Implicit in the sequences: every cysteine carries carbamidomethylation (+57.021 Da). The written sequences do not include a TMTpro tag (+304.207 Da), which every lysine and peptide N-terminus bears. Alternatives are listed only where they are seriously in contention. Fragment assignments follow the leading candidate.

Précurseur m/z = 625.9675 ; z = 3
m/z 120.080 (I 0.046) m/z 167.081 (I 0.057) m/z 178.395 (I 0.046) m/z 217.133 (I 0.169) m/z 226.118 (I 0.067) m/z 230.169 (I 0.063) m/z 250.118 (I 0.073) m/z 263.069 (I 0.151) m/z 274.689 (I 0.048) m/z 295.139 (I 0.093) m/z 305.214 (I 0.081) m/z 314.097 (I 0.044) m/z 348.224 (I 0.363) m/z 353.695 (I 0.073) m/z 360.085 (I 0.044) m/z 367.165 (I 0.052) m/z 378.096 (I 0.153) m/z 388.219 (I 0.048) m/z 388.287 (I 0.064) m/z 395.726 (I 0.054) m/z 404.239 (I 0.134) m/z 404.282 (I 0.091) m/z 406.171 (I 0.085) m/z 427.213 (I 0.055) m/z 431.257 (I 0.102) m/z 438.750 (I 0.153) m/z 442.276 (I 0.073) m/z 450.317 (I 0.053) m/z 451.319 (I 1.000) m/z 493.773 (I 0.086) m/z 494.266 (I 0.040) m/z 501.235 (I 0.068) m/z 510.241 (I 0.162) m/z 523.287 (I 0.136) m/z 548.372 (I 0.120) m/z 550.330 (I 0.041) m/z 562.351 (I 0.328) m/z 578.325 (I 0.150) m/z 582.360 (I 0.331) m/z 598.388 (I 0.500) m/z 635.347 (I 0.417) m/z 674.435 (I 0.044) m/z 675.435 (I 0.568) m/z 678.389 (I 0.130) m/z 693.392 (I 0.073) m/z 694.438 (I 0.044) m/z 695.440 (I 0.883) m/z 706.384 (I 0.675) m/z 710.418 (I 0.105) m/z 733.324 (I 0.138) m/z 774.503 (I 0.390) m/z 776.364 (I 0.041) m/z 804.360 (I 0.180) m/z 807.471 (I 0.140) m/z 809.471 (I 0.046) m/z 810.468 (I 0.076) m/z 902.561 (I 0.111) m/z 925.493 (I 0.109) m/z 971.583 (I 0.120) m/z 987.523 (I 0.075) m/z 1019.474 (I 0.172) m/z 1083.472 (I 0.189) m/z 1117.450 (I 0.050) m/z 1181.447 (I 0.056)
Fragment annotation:
m/z 451.319: y1 +K
m/z 598.388: y2 +F
m/z 695.440: y3 +P
m/z 348.224: y3++
m/z 810.468: y4 +D
m/z 925.493: y5 +D
m/z 733.324: b4
m/z 804.360: b5 +A
m/z 1181.447: b8 +M[Oxidation]DD
m/z 431.257: b2-H3PO4
m/z 578.325: b3-H3PO4
m/z 635.347: b4-H3PO4
m/z 706.384: b5-H3PO4
m/z 1083.472: b8-H3PO4
m/z 1117.450: b8-CH4SO
m/z 501.235: a2
m/z 776.364: a5
m/z 263.069: int M[Oxidation]D
m/z 378.096: int M[Oxidation]DD
m/z 120.080: immonium F
m/z 305.214: cleaved tag
Suggested sequence: GS[Phospho]FGAM[Oxidation]DDPFK, 99%
Modifications: phosphorylation on S2 and oxidation on M6; Chemical formula: C68[13C]14H125N14[15N]4O27PS; Theoretical neutral mass: 1874.8771 Da; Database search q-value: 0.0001; Protein match: Epidermal growth factor receptor substrate 15-like 1 (EPS15L1, Q9UBC2); Protein positions: 592-602; Stretches of unproven order: G1-G4

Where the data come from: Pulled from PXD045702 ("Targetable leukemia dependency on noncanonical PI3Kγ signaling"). The analysed material came from Homo sapiens. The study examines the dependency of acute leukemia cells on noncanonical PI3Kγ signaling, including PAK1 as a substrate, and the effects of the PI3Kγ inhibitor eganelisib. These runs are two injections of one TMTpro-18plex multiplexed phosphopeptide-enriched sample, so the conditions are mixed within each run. Recorded for this sample: extract: phosphopeptide enrichment (Fe-NTA). Proteins were digested with trypsin. Precursors were fragmented using HCD; instrument: Orbitrap Fusion Lumos.